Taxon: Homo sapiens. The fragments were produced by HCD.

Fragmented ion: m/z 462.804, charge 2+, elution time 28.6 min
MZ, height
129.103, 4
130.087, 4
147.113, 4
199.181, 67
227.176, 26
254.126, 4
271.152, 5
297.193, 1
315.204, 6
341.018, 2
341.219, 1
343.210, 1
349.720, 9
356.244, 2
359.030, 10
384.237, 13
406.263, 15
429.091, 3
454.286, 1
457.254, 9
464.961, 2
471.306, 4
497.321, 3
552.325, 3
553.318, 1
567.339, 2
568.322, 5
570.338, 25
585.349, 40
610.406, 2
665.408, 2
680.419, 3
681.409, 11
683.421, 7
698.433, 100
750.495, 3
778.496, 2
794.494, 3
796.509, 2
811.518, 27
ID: ILINRPAK, probability 99%
Molecular formula: C42H77N13O10; Protein match: U3 small nucleolar RNA-associated protein 15 homolog (UTP15, Q8TED0); Taxon: Homo sapiens; Residues whose order the peaks leave open: P6-A7
Ions assigned:
129.103: y1-H2O
130.087: y1-NH3
147.113: y1
199.181: a2
227.176: b2
271.152: NR internal
297.193: b5-NH3(2+)
315.204: y3
341.219: LIN internal
349.720: y6(2+)
384.237: INR internal
406.263: y7(2+)
471.306: y4
497.321: LINR internal
568.322: y5-NH3
585.349: y5
610.406: b5
681.409: y6-NH3
698.433: y6
778.496: b7
794.494: y7-NH3
811.518: y7